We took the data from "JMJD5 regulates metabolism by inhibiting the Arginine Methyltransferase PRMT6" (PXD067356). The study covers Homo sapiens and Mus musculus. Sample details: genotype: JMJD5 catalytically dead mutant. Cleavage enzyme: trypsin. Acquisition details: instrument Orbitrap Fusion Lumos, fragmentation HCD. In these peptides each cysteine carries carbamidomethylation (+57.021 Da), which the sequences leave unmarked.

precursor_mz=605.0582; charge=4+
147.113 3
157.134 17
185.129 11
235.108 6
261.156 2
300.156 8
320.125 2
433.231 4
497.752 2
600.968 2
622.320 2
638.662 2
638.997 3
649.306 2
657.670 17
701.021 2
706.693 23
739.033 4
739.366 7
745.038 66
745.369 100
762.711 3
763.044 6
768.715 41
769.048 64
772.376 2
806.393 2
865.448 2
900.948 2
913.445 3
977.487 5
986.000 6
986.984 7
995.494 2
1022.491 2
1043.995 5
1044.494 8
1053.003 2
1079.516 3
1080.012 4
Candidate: LADFGLARLYSSEESRPYTNK
Match confidence: 99%
Modified residues: none
Formula: C107H165N29O35
Calculated monoisotopic mass: 2416.2023 Da
Error: +0.6 ppm
Cleavages seen: 12 of 20
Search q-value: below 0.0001
Neutral mass: 2416.204 Da
Order not shown by the fragments: A7-Y10, S11-E13, S15-R16, P17-T19
Marked peaks: y(1) (147.113), a(2) (157.134), b(2) (185.129), y(2) (261.156), b(3) (300.156), internal DFG (320.125), y(7)²⁺ (433.231), y(8)²⁺ (497.752), y(15)³⁺ (600.968), y(5) (622.320), y(16)³⁺ (638.662), y(16)³⁺ iso1 (638.997), y(11)²⁺ (649.306), y(17)³⁺ (657.670), y(18)³⁺ (706.693), y(19)³⁺ (745.038), y(19)³⁺ iso1 (745.369), y(20)³⁺ (768.715), y(20)³⁺ iso1 (769.048), y(7) (865.448), y(15)²⁺ (900.948), y(17)²⁺ (986.000)